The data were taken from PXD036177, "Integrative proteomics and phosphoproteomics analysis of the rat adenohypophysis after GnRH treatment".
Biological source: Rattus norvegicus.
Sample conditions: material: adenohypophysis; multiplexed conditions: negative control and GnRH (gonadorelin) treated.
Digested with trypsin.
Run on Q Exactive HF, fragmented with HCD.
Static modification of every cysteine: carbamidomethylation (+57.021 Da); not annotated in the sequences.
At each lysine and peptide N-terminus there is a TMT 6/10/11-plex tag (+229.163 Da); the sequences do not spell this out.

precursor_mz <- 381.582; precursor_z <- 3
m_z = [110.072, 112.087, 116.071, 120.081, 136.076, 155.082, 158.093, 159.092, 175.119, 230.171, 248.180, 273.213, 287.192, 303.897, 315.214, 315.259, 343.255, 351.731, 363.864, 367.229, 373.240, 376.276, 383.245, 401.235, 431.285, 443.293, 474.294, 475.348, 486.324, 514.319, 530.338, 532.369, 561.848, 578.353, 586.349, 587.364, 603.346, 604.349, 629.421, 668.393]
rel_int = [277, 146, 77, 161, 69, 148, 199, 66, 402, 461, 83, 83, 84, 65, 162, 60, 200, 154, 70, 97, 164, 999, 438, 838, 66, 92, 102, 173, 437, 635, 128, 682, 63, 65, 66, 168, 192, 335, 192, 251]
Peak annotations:
m/z 376.276: y1
m/z 475.348: y2
m/z 532.369: y3
m/z 629.421: y4
m/z 315.214: y4++
m/z 287.192: b1
m/z 401.235: b2
m/z 514.319: b3
m/z 668.393: b5
m/z 373.240: a2
m/z 486.324: a3
m/z 155.082: int PG
m/z 230.171: intact tag
Possible peptides:
#1 GNLPGVK | 99%
Chemical formula: C46[13C]8H93N11[15N]2O13
Share of listed intensity explained: 57%
Bonds covered: 6 of 6